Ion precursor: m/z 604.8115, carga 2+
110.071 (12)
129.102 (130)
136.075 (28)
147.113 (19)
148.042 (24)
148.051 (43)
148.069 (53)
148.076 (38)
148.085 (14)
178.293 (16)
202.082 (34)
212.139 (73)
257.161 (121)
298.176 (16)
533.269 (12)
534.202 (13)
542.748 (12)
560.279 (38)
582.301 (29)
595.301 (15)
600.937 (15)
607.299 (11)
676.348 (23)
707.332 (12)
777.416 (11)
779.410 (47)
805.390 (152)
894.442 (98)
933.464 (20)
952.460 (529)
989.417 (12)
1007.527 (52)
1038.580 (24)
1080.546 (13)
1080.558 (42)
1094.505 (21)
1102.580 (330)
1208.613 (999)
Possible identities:
* [Carbamidomethyl]-AKFESLAEEK	about even, 55%
* AK[Carbamidomethyl]FESLAEEK	less likely, 25%
Observed mass: 1207.608 Da
Assigned peaks, taking the likeliest candidate: 147.113 (y1+), 676.348 (y6+), 805.390 (y7+), 952.460 (y8+), 1080.558 (y9+), 257.161 (b2+), 533.269 (b4+), 933.464 (b8+), 129.102 (y1-H2O+), 1208.613 (prec+)

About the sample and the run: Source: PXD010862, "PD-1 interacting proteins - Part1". The sample was prepared from Mus musculus. enzyme=trypsin. Measured on Orbitrap Fusion Lumos. Note that fragments of known charge are reported as if singly charged.